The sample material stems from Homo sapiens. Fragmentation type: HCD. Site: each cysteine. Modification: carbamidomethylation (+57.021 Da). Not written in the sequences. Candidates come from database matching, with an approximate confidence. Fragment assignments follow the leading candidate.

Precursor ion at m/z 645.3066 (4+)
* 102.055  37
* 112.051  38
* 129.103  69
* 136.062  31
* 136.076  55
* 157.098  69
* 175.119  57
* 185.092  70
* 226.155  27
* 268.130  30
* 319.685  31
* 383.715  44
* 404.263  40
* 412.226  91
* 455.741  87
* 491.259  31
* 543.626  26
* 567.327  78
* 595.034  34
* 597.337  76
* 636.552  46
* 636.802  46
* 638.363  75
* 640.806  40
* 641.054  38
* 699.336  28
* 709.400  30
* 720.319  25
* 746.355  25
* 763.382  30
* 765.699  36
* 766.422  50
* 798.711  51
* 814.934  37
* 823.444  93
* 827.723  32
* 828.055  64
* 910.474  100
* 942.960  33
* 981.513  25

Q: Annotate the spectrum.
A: 175.119 [y1+ +R], 404.263 [y3+ +TK], 567.327 [y4+ +Y], 638.363 [y5+ +A], 319.685 [y5++], 709.400 [y6+ +A], 766.422 [y7+ +G], 383.715 [y7++], 823.444 [y8+ +G], 412.226 [y8++], 910.474 [y9+ +S], 455.741 [y9++], 981.513 [y10+ +A], 491.259 [y10++], 699.336 [y14++], 763.382 [y15++ +K], 942.960 [y19++], 798.711 [y24+++], 827.723 [y25+++ +S], 185.092 [b2+ +PS], 720.319 [b14++], 268.130 [b3-H2O+], 157.098 [a2+], 640.806 [precursor-H2O++++], 641.054 [precursor-NH3++++], 102.055 [Imm-E], 136.076 [Imm-Y], 828.055 [y25+++ isotope]

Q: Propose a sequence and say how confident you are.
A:
  PSTGSTYGSSQKEESAASGGAAYTKR - near certain, 99%

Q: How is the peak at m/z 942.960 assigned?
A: It is y19++ at m/z 942.960: the last 19 residues (GSSQKEESAASGGAAYTKR), charge 2+.